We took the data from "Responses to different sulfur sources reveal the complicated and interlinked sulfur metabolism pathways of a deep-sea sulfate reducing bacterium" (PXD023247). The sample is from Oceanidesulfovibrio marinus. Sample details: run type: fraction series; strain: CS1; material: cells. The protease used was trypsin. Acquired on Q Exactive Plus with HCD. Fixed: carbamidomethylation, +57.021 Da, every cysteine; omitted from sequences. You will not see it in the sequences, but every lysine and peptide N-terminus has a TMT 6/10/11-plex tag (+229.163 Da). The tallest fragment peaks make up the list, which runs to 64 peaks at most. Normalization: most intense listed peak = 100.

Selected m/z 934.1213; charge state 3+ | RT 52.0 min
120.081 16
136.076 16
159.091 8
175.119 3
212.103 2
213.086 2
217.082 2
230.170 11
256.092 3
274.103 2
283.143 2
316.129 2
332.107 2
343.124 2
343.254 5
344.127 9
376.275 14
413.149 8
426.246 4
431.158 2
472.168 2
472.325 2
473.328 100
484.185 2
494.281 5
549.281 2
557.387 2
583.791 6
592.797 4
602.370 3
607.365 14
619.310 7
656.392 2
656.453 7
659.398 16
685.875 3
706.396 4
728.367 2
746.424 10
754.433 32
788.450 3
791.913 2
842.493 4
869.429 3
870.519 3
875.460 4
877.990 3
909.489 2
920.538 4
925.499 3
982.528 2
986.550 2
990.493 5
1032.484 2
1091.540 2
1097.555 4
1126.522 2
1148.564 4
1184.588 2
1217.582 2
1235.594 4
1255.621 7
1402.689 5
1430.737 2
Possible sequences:
#1 TYIFPMDSAFYSGTDESGEPK 0.99
Mods: only the fixed ones; Monoisotopic mass: 2799.3355 Da; Precursor mass error: +2.3 ppm; Bond coverage: 18 of 20; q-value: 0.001; Species: Oceanidesulfovibrio marinus; Neutral mass: 2799.342 Da; Order not fixed by the main ion series: T1-Y2, P5-M6
Matched peaks:
120.081 16 Imm-F
136.076 16 Imm-Y
159.091 8 ?
175.119 3 ?
212.103 2 ?
213.086 2 ?
217.082 2 TD internal
230.170 11 cleaved tag
256.092 3 DSA-H2O internal
274.103 2 DSA internal
283.143 2 ?
316.129 2 ?
332.107 2 DES internal
343.124 2 ?
343.254 5 ?
344.127 9 PMD internal
376.275 14 y1
413.149 8 ?
426.246 4 ?
431.158 2 PMDS internal
472.168 2 ?
472.325 2 ?
473.328 100 y2
484.185 2 ?
494.281 5 b2
549.281 2 ?
557.387 2 ?
583.791 6 ?
592.797 4 ?
602.370 3 y3
607.365 14 b3
619.310 7 ?
656.392 2 ?
656.453 7 ?
659.398 16 y4
685.875 3 ?
706.396 4 ?
728.367 2 ?
746.424 10 y5
754.433 32 b4
788.450 3 ?
791.913 2 ?
842.493 4 ?
869.429 3 ?
870.519 3 ?
875.460 4 y6
877.990 3 ?
909.489 2 ?
920.538 4 ?
925.499 3 ?
982.528 2 b6
986.550 2 ?
990.493 5 y7
1032.484 2 ?
1091.540 2 y8
1097.555 4 b7
1126.522 2 ?
1148.564 4 y9
1184.588 2 b8
1217.582 2 y10-H2O
1235.594 4 y10
1255.621 7 b9
1402.689 5 b10
1430.737 2 ?